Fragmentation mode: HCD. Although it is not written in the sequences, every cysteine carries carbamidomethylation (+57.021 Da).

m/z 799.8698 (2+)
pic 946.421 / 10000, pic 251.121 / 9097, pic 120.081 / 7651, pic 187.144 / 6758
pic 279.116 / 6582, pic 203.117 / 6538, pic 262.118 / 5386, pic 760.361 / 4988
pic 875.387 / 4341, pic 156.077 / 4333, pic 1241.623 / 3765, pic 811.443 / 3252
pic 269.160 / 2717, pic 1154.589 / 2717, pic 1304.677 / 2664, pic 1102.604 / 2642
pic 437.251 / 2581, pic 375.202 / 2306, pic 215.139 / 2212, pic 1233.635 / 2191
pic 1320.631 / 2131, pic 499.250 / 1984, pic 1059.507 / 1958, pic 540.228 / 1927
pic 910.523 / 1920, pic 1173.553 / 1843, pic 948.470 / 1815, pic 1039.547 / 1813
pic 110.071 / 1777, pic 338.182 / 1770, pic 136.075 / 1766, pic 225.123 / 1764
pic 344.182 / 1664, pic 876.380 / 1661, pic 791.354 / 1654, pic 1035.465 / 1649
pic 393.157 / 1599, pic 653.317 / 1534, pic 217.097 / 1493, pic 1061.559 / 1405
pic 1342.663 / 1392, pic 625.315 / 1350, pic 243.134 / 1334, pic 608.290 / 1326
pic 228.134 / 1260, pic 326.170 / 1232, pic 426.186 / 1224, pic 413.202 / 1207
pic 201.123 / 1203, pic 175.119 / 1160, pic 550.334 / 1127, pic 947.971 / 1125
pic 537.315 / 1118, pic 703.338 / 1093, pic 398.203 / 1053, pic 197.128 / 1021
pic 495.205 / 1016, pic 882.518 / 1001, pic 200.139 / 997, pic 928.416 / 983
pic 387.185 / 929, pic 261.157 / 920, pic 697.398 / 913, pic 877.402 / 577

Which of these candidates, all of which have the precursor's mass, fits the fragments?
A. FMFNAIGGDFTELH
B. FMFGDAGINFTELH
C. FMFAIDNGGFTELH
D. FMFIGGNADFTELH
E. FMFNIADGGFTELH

Result: E, FMFNIADGGFTELH. Matched b and y ion counts: 11 for A, 9 for B, 10 for C, 10 for D and 15 for E.

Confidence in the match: very high, 99%
Fragment matches: 156.077 is y(1) | 269.160 is y(2) | 398.203 is y(3) | 499.250 is y(4) | 703.338 is y(6) | 760.361 is y(7) | 875.387 is y(8) | 946.421 is y(9) | 1059.507 is y(10) | 1173.553 is y(11) | 1320.631 is y(12) | 279.116 is b(2) | 426.186 is b(3) | 540.228 is b(4) | 653.317 is b(5) | 928.416 is y(9)-H2O | 251.121 is a(2) | 625.315 is a(5) | 791.354 is prec-NH3++ | 200.139 is int(NI-CO) | 215.139 is int(EL-CO) | 225.123 is int(EL-H2O) | 228.134 is int(NI) | 243.134 is int(EL) | 262.118 is int(FN) | 326.170 is int(TEL-H2O) | 344.182 is int(TEL) | 375.202 is int(FNI) | 393.157 is int(MFN) | 110.071 is H immonium | 120.081 is F immonium